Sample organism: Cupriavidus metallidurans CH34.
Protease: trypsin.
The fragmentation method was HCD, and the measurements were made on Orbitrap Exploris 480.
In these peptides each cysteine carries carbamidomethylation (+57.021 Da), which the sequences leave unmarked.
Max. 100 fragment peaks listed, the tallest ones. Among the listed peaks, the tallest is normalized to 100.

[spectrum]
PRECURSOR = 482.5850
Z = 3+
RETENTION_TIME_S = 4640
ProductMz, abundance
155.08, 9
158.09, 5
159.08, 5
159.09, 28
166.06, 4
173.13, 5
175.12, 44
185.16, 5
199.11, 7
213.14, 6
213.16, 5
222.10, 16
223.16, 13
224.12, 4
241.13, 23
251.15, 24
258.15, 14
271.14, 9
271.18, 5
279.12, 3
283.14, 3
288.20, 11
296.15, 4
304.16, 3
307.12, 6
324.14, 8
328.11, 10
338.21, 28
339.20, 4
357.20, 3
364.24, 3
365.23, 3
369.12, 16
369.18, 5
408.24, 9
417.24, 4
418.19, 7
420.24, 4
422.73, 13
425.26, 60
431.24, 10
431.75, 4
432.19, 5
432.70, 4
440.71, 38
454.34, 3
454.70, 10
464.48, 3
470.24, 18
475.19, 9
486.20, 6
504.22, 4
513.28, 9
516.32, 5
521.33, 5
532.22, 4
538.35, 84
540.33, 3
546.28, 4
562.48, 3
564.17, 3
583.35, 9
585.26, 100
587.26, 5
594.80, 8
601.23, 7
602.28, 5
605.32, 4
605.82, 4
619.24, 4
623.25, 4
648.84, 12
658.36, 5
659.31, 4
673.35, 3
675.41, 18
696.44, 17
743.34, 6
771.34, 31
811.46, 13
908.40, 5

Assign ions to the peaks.
585.26 is b5 | 538.35 is y4 | 425.26 is y3 | 175.12 is y1 | 771.34 is b6 | 338.21 is y5++ | 159.09 is imm. W | 251.15 is internal HL | 241.13 is b2-NH3 | 470.24 is b4 | 675.41 is y5 | 258.15 is b2 | 422.73 is y6-NH3++ | 223.16 is internal HL-CO | 288.20 is y2 | 454.70 is b7++ | 431.24 is y6++ | 328.11 is internal PDD | 408.24 is y3-NH3 | 324.14 is internal WH | 594.80 is y9++ | 213.14 is y3++ | 743.34 is a6 | 908.40 is b7 | 158.09 is y1-NH3 | 271.18 is y2-NH3 | 546.28 is y8++ | 296.15 is internal WH-CO | 364.24 is internal LHL

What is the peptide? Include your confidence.
TRPDDWHLHLR
Assignment confidence: high
Runners-up: nothing close

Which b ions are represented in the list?
b2, b4, b5, b6 and b7.

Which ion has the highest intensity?
The peak at m/z 585.26 is the ion b5, which here means the first 5 residues (TRPDD), charge 1+.